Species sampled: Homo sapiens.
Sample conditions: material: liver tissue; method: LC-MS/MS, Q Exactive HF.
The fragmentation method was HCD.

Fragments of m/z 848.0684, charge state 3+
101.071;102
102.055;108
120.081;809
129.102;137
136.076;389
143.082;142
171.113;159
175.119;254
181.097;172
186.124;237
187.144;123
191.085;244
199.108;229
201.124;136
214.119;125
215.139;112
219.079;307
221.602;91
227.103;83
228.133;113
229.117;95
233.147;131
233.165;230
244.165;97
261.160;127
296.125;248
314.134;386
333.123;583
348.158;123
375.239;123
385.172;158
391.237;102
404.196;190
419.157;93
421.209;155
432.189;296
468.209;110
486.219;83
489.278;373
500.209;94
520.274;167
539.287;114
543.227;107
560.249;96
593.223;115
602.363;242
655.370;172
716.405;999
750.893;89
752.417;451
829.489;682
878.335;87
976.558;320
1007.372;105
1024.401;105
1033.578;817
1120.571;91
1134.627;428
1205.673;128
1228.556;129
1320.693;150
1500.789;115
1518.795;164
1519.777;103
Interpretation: SMNVQGDYEPTDATGFININSLR
Est. probability: 0.99
Formula: C108H168N30O39S
Mass error: +1.1 ppm
Intensity explained: 79%
Protein's organism: Homo sapiens
Precursor neutral mass: 2541.183 Da
Residues the ladder does not order: S1-M2, G6-E9, P10-T11, S21-L22
Fragment matches:
101.071 immonium Q
102.055 immonium E
120.081 immonium F
136.076 immonium Y
171.113 internal-PT-CO
175.119 y1
181.097 internal-PT-H2O
186.124 internal-NV-CO
191.085 a2
199.108 internal-PT
201.124 internal-SL
214.119 internal-NV
219.079 b2
227.103 internal-EP
228.133 internal-VQ
233.165 internal-FI-CO
261.160 internal-FI
296.125 internal-PTD-H2O
314.134 internal-PTD
333.123 b3
375.239 y3
385.172 internal-PTDA
404.196 a4
432.189 b4
486.219 internal-PTDAT
489.278 y4
543.227 b5-NH3
560.249 b5
602.363 y5
716.405 y6
750.893 y14-H2O++
829.489 y7
878.335 b8-NH3
976.558 y8
1007.372 b9-NH3
1024.401 b9
1033.578 y9
1134.627 y10
1205.673 y11
1320.693 y12
1500.789 y14-H2O
1518.795 y14